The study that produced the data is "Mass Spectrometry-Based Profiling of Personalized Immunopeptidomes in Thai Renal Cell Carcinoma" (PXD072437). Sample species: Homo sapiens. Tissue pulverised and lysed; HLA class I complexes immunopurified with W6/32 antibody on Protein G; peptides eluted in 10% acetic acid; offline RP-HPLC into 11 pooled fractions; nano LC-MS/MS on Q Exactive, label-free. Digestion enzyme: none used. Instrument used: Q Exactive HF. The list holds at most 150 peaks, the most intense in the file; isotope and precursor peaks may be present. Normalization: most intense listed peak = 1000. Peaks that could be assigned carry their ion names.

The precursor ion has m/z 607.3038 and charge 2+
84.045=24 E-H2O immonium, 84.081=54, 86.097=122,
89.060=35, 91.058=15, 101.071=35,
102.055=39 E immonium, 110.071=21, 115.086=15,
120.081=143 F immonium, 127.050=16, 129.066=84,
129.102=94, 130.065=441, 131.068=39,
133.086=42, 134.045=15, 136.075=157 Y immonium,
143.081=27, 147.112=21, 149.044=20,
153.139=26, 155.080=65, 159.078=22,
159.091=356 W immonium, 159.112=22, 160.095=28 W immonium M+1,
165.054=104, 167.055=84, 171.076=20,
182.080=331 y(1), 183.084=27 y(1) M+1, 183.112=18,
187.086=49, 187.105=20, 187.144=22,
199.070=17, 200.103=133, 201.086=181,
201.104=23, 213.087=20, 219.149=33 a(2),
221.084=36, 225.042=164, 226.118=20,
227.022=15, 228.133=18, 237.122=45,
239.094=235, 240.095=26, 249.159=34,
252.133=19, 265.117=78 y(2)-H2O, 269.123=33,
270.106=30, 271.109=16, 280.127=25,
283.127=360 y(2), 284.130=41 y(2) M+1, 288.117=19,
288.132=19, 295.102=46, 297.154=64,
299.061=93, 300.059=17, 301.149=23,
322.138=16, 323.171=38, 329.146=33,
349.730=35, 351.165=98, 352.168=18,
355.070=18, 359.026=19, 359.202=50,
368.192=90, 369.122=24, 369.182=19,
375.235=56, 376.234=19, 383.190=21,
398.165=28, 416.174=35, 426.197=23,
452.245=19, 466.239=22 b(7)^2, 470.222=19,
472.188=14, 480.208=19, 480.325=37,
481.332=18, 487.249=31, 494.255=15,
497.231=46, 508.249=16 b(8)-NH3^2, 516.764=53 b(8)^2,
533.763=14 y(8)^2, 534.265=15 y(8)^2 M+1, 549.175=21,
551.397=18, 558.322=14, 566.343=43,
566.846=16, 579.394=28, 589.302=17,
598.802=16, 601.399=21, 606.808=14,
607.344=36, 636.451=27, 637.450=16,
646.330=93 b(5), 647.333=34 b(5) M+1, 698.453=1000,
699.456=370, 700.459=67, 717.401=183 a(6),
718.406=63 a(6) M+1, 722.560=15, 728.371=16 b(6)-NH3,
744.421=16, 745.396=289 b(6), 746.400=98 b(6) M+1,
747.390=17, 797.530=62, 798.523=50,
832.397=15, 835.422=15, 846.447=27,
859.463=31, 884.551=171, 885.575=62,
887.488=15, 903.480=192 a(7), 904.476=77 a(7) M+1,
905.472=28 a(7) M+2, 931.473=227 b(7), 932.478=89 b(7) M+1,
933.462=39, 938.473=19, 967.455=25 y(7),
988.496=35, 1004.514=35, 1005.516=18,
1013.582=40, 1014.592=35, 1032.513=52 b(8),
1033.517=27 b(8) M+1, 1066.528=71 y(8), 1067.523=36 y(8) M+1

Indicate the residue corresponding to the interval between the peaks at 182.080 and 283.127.
Gap of 101.047 observed, consistent with residue mass 101.048 for threonine (T).

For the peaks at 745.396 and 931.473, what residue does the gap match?
The two peaks differ by 186.077; this matches tryptophan (W), residue mass 186.079.

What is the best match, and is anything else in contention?
FVRENVWTY
Confidence: almost certain, 99%